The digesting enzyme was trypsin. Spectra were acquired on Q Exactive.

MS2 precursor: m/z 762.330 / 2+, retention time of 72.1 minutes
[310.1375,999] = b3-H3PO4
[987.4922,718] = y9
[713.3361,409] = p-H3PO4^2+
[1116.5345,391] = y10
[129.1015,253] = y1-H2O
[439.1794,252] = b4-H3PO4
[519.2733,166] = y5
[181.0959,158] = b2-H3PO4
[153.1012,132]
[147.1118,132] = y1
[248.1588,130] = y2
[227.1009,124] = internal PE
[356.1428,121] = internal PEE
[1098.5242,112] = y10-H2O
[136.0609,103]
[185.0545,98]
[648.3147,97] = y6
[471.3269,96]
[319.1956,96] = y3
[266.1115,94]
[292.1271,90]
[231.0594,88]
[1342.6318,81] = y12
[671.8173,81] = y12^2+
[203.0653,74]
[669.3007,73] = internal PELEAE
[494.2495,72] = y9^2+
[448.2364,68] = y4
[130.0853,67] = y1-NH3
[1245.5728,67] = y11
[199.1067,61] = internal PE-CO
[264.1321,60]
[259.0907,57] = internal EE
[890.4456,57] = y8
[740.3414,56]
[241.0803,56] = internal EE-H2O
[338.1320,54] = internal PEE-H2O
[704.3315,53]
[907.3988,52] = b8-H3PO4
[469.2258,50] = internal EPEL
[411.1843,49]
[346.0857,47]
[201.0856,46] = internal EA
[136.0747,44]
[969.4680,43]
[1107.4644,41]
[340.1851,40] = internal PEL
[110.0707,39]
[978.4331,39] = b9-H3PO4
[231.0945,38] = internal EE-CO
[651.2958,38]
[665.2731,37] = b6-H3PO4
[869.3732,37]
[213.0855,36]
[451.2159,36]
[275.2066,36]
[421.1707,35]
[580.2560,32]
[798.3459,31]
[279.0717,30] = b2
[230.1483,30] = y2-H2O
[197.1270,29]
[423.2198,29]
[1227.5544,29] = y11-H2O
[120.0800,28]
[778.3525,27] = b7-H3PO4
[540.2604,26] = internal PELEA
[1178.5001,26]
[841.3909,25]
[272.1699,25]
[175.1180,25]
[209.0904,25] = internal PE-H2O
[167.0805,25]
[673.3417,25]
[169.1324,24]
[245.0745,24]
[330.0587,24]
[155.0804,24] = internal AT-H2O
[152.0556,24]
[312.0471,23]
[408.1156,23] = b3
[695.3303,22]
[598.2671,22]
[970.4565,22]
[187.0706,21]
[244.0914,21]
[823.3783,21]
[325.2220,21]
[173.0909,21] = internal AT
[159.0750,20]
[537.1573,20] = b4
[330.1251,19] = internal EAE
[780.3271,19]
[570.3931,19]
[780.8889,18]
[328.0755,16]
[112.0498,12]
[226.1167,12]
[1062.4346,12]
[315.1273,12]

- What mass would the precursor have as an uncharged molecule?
  Taking the proton mass 1.00728 off the m/z and then multiplying by 2 gives 1522.645 Da.

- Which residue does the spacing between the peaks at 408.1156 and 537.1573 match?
  Delta = 129.0417; match: glutamate (E) (residue mass 129.0426).

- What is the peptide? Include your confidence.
  - T[Phospho]PEEPELEAEATK [0.99]

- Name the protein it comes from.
  Nucleolar protein 3 (Nol3, Q62881, Rattus norvegicus), residues 149 to 161 (not unique: other genes encoding it, 2).

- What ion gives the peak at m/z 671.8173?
  The peak at m/z 671.8173 is assigned to y12^2+, which represents the last 12 residues (PEEPELEAEATK), charge 2+.

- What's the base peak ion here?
  The peak at m/z 310.1375 is b3-H3PO4: the first 3 residues (TPE), charge 1+ after loss of phosphoric acid.

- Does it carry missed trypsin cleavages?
  There are none.